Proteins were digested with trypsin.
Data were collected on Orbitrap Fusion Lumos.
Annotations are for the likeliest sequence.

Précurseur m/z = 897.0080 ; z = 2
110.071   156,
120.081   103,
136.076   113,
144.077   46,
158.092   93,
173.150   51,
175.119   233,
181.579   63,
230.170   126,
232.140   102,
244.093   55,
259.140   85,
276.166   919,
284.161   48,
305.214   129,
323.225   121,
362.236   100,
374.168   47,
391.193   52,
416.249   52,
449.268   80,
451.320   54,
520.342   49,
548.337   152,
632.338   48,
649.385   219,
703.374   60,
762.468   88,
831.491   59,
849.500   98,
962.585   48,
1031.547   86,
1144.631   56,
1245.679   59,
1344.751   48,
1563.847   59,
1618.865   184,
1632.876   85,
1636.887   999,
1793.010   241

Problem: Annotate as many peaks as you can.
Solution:
* 175.119 = y1 +R
* 276.166 = y2 +T
* 391.193 = y3 +D
* 632.338 = y5 +LQ
* 703.374 = y6 +A
* 1031.547 = y9 +SLQ
* 1144.631 = y10 +I
* 1245.679 = y11 +T
* 1344.751 = y12 +V
* 362.236 = b1 +(+304.21)-G
* 449.268 = b2 +S
* 548.337 = b3 +V
* 649.385 = b4 +T
* 762.468 = b5 +I
* 849.500 = b6 +S
* 962.585 = b7 +L
* 158.092 = y1-NH3
* 259.140 = y2-NH3
* 374.168 = y3-NH3
* 831.491 = b6-H2O
* 520.342 = a3
* 1793.010 = precursor
* 244.093 = internal QD
* 305.214 = whole tag

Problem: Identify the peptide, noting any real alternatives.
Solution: {"(+304.21)-GSVTISLQALQDTR": "99%"}

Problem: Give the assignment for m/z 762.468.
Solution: m/z 762.468 = b5; the first 5 residues (GSVTI), charge 1+.

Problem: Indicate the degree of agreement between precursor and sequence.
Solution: Expected m/z 897.0080; deviation 0.0 ppm.

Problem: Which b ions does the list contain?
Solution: b1, b2, b3, b4, b5, b6 and b7.

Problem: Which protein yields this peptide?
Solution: Leucyl-cystinyl aminopeptidase (Lnpep, Q8C129), residues 192 to 205.